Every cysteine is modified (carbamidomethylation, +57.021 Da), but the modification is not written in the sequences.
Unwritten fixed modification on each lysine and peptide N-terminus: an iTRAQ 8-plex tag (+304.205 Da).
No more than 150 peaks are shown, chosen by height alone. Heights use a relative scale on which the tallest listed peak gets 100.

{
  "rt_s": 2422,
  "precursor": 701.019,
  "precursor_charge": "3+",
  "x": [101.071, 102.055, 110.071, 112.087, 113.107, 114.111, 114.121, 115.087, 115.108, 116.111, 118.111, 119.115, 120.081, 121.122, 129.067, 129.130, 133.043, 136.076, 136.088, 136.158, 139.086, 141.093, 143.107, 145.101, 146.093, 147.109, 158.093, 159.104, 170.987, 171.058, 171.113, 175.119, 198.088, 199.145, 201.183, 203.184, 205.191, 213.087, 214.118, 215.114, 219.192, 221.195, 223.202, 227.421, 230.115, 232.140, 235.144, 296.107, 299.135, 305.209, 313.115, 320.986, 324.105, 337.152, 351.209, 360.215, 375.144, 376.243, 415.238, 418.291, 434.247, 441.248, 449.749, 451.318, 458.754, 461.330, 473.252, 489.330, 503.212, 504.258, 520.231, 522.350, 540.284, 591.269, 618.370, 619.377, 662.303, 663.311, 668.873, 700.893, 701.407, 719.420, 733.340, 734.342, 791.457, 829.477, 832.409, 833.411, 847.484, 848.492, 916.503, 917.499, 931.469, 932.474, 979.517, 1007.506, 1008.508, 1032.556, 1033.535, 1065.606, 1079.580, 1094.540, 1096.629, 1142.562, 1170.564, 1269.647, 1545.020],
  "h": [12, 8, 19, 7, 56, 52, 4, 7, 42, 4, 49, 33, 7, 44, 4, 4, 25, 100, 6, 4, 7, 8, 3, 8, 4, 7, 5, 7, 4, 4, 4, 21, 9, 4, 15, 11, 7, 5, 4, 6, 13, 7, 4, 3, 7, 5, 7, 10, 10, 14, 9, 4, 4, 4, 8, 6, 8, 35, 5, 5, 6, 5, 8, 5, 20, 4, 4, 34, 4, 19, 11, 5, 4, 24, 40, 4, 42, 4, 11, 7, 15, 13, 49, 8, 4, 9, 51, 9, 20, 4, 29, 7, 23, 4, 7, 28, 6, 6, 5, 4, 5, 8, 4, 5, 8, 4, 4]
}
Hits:
* AIETQCYVVAAAQCGR (high, 99%)
PTMs: only the fixed ones
Elemental formula: C81[13C]7H145N26[15N]O28S2
Calculated monoisotopic mass: 2100.0399 Da
Explained intensity: 68%
Cleavages seen: 14 of 15
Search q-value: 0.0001
Neutral mass: 2100.035 Da
Fragment matches: {"101.07": "immonium Q", "102.06": "immonium E", "112.09": "immonium R-NH3", "113.11": "tag reporter", "114.11": "tag reporter", "114.12": "tag reporter", "115.11": "tag reporter", "116.11": "tag reporter", "118.11": "tag reporter", "119.12": "tag reporter", "121.12": "tag reporter", "133.04": "immonium C(cam)", "136.08": "immonium Y", "158.09": "y1-NH3", "171.11": "int(VA)", "175.12": "y1", "199.15": "int(VV)", "214.12": "int(AAA)", "215.11": "y2-NH3", "230.12": "int(TQ)", "232.14": "y2", "375.14": "y3-NH3", "376.24": "b1", "461.33": "a2", "489.33": "b2", "503.21": "y4-NH3", "520.23": "y4", "591.27": "y5", "618.37": "b3", "619.38": "b3 13C", "662.30": "y6", "663.31": "y6 13C", "719.42": "b4", "733.34": "y7", "734.34": "y7 13C", "829.48": "b5-H2O", "832.41": "y8", "833.41": "y8 13C", "847.48": "b5", "848.49": "b5 13C", "931.47": "y9", "932.47": "y9 13C", "979.52": "a6", "1007.51": "b6", "1008.51": "b6 13C", "1094.54": "y10", "1170.56": "b7", "1269.65": "b8"}

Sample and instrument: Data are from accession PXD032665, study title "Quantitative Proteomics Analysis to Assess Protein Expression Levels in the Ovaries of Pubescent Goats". The material is from Capra hircus. Sample details: strain: Anhui white goat; material: ovary; itraq mix: prepubertal and pubertal ovaries. Digestion enzyme: trypsin. Acquisition was done on Q Exactive HF.